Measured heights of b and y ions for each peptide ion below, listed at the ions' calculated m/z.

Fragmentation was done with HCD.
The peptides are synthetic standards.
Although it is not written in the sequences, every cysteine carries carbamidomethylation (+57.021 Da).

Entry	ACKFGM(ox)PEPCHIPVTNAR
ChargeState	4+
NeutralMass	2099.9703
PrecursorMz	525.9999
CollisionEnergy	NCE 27
(232.075,80) (b2+)
(329.188,280) (y6++)
(356.151,90) (b6++)
(385.730,20) (y7++)
(404.678,10) (b7++)
(444.516,130) (b11+++)
(454.259,30) (y8++)
(461.247,70) (y4+)
(464.235,30) (y12+++)
(469.199,90) (b8++)
(482.211,50) (b12+++)
(534.274,10) (y9++)
(560.315,30) (y5+)
(564.260,30) (b5+)
(582.801,540) (y10++)
(597.741,30) (b10++)
(623.975,100) (y16+++)
(657.368,1000) (y6+)
(666.270,230) (b11++)
(677.318,130) (y17+++)
(695.848,260) (y12++)
(711.295,120) (b6+)
(722.812,50) (b12++)
(770.452,40) (y7+)
(871.397,20) (b15++)
(907.511,30) (y8+)

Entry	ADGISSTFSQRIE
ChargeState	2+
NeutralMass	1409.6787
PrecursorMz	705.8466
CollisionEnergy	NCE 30
(148.060,120) (y1+)
(187.071,100) (b2+)
(244.093,430) (b3+)
(261.145,50) (y2+)
(357.177,90) (b4+)
(417.246,100) (y3+)
(444.209,50) (b5+)
(545.304,90) (y4+)
(575.778,30) (b11++)
(632.336,280) (y5+)
(779.405,280) (y6+)
(880.452,240) (y7+)
(967.484,390) (y8+)
(1054.516,1000) (y9+)
(1150.549,30) (b11+)
(1167.600,30) (y10+)
(1224.622,40) (y11+)

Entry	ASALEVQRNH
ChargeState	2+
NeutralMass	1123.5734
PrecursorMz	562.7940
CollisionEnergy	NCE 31
(156.077,377) (y1+)
(159.076,145) (b2+)
(230.114,261) (b3+)
(270.120,87) (y2+)
(327.178,72) (y5++)
(343.198,159) (b4+)
(391.699,174) (y6++)
(426.221,232) (y3+)
(448.241,391) (y7++)
(472.240,145) (b5+)
(483.759,449) (y8++)
(527.275,348) (y9++)
(554.279,971) (y4+)
(571.309,43) (b6+)
(653.348,739) (y5+)
(782.390,1000) (y6+)
(855.468,87) (b8+)
(895.474,333) (y7+)
(966.512,145) (y8+)
(969.511,232) (b9+)
(1053.544,14) (y9+)

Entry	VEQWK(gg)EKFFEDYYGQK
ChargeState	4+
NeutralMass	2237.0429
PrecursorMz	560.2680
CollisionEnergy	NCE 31
(147.113,190) (y1+)
(229.118,370) (b2+)
(248.132,140) (y4++)
(275.171,60) (y2+)
(329.663,90) (y5++)
(332.193,730) (y3+)
(357.177,190) (b3+)
(495.256,1000) (y4+)
(543.256,60) (b4+)
(658.320,320) (y5+)
(727.335,30) (y11++)
(733.359,40) (b10++)
(773.346,430) (y6+)
(790.873,180) (b11++)
(848.404,40) (y12++)
(872.404,20) (b12++)
(902.389,190) (y7+)
(941.444,60) (y13++)
(1042.532,40) (b7+)
(1049.457,80) (y8+)
(1189.600,40) (b8+)
(1196.526,30) (y9+)

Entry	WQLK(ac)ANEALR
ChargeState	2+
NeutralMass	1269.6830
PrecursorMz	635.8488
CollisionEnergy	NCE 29
(175.119,70) (y1+)
(288.203,40) (y2+)
(315.145,450) (b2+)
(359.240,70) (y3+)
(422.238,50) (y7++)
(428.229,80) (b3+)
(478.780,80) (y8++)
(488.283,40) (y4+)
(542.809,40) (y9++)
(598.335,40) (b4+)
(602.326,160) (y5+)
(669.372,20) (b5+)
(673.363,480) (y6+)
(843.468,460) (y7+)
(956.552,1000) (y8+)
(1084.611,90) (y9+)

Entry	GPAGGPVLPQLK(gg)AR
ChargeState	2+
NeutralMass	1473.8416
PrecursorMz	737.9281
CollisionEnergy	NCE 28
(155.081,40) (b2+)
(175.119,30) (y1+)
(226.119,40) (b3+)
(246.156,30) (y2+)
(283.140,50) (b4+)
(340.162,100) (b5+)
(437.214,20) (b6+)
(470.290,30) (y7++)
(488.294,40) (y3+)
(536.283,100) (b7+)
(568.351,140) (y9++)
(596.862,30) (y10++)
(625.372,50) (y11++)
(649.367,280) (b8+)
(709.417,50) (y13++)
(729.437,60) (y5+)
(826.489,1000) (y6+)
(939.573,200) (y7+)
(987.562,20) (b11+)
(1038.642,30) (y8+)
(1135.695,260) (y9+)
(1192.716,80) (y10+)
(1249.738,90) (y11+)
(1320.775,70) (y12+)

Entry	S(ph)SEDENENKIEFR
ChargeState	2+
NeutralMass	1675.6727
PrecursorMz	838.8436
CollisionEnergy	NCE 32
(175.119,320) (y1+)
(255.038,30) (b2+)
(322.187,1000) (y2+)
(384.080,20) (b3+)
(403.730,10) (y6++)
(451.230,960) (y3+)
(499.107,20) (b4+)
(525.272,180) (y8++)
(564.314,680) (y4+)
(589.794,390) (y9++)
(647.307,610) (y10++)
(692.409,300) (y5+)
(711.828,260) (y11++)
(755.344,350) (y12++)
(806.452,530) (y6+)
(871.235,20) (b7+)
(935.495,350) (y7+)
(1049.537,580) (y8+)
(1178.580,280) (y9+)
(1226.457,20) (b10+)
(1293.607,480) (y10+)
(1355.500,20) (b11+)
(1422.650,30) (y11+)

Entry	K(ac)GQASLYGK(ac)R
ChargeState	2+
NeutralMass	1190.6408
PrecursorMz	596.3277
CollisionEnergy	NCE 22
(175.119,480) (y1+)
(228.134,670) (b2+)
(314.177,30) (b6++)
(345.224,120) (y2+)
(356.193,930) (b3+)
(402.246,1000) (y3+)
(427.230,760) (b4+)
(482.764,30) (y8++)
(514.262,170) (b5+)
(565.309,920) (y4+)
(627.346,250) (b6+)
(678.393,380) (y5+)
(765.425,730) (y6+)
(790.409,180) (b7+)
(836.462,550) (y7+)
(964.521,130) (y8+)
(1021.543,60) (y9+)